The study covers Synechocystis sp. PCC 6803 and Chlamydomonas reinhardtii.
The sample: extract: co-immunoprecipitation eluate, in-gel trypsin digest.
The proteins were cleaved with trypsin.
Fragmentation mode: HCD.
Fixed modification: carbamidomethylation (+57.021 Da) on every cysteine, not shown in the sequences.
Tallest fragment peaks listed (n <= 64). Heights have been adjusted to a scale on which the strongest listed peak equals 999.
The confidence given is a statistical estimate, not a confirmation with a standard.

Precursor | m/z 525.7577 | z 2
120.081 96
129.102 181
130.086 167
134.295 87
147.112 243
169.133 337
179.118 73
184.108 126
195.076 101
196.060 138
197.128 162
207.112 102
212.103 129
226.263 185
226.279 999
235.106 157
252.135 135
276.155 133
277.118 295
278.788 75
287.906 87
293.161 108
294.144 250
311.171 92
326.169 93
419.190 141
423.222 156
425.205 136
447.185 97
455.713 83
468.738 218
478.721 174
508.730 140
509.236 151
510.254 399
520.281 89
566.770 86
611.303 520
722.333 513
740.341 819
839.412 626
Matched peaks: 147.112 = y1, 276.155 = y2, 423.222 = y3, 510.254 = y4, 611.303 = y5, 740.341 = y6, 839.412 = y7, 468.738 = y8(2+), 212.103 = b2, 311.171 = b3, 129.102 = y1-H2O, 130.086 = y1-NH3, 722.333 = y6-H2O, 195.076 = b2-NH3, 293.161 = b3-H2O, 294.144 = b3-NH3, 184.108 = a2, 169.133 = PV-CO internal, 197.128 = PV internal, 207.112 = SF-CO internal, 235.106 = SF internal, 277.118 = FE internal, 326.169 = PVE internal, 120.081 = imm. F
Proposed peptides:
#1 NPVETSFEK 0.99
PTMs: none; Monoisotopic mass: 1049.5029 Da; Share of listed intensity explained: 68%; Bonds covered: 8 of 8; Order taken from the database: none